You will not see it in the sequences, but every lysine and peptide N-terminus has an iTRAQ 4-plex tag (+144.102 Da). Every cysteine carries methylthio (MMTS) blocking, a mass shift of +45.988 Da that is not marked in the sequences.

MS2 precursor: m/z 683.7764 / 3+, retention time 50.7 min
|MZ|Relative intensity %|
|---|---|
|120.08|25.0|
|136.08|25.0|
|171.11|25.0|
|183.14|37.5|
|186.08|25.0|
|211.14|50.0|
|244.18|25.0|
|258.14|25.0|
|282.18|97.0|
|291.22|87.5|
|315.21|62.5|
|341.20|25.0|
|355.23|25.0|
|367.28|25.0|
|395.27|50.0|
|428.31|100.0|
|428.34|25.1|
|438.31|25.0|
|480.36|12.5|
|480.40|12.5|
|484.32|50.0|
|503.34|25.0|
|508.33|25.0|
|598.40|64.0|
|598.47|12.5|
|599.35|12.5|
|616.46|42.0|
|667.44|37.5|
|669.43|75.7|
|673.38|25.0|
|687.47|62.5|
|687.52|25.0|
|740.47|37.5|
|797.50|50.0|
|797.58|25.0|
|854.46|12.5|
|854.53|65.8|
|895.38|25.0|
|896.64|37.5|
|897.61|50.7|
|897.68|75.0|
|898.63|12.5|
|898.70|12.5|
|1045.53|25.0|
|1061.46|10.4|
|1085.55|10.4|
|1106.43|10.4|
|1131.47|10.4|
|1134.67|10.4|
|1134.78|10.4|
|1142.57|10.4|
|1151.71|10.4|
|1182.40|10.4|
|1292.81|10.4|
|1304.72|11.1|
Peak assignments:
  291.22 y1 +K
  616.46 y4 +LLV
  897.61 y7 +PLA
  244.18 b1 +V
  315.21 b2 +A
  428.31 b3 +I
  598.40 b5 +LG
  669.43 b6 +A
  740.47 b7 +A
  797.50 b8 +G
  854.53 b9 +G
  1292.81 y12-NH3
  1134.67 b12-H2O
  395.27 internal PLAL
Peptide call: VAILGAAGGIGQPLALLVK
Conf.: 99%
Other candidates: nothing close
Mods: only the fixed ones
Calculated mass: 2048.2965 Da
Precursor error: +5.3 ppm
Matched intensity: 41%
Bond coverage: 11 of 18
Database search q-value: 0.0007
Protein's organism: Corchorus olitorius
Precursor neutral mass: 2048.307 Da

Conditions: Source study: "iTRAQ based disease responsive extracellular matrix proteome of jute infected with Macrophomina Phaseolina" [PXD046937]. Sample from Corchorus olitorius. Conditions of this sample: run type: fraction series; material: seedling extracellular matrix; extract: CaCl2-extracted cell wall proteins; itraq mix: uninfected control (114), Macrophomina phaseolina infected 24 h (115), 48 h (116), 96 h (117); fraction: SCX fraction 2. Peptides were produced with trypsin as the protease. Spectrometer: TripleTOF 6600.